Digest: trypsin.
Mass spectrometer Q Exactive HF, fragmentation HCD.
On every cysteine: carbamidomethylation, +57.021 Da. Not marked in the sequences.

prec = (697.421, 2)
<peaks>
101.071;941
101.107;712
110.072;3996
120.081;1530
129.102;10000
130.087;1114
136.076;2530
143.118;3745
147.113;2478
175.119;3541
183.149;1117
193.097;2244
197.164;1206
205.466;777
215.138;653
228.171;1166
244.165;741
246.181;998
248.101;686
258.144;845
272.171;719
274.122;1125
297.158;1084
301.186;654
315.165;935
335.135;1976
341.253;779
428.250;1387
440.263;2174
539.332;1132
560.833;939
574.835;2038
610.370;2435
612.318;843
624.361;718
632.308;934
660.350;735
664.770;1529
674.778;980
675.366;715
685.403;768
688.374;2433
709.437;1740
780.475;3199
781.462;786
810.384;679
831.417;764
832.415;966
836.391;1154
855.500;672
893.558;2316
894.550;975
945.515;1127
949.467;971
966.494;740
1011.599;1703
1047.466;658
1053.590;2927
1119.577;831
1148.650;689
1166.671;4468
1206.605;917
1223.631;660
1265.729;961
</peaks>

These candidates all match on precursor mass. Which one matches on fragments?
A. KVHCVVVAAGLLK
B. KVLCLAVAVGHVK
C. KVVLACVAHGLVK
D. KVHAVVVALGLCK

Option B: KVLCLAVAVGHVK.

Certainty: almost certain
Fragment ions:
129.102,y1-H2O
1166.671,y11
110.072,immonium H
780.475,y8
1053.590,y10
147.113,y1
610.370,y6
893.558,y9
440.263,y4
574.835,b11²⁺
709.437,y7
1011.599,b10
228.171,b2
539.332,y5
274.122,LC internal
130.087,y1-NH3
246.181,y2
1265.729,y12
341.253,b3
685.403,b6
624.361,b12²⁺
101.107,a1
1148.650,b11
855.500,b8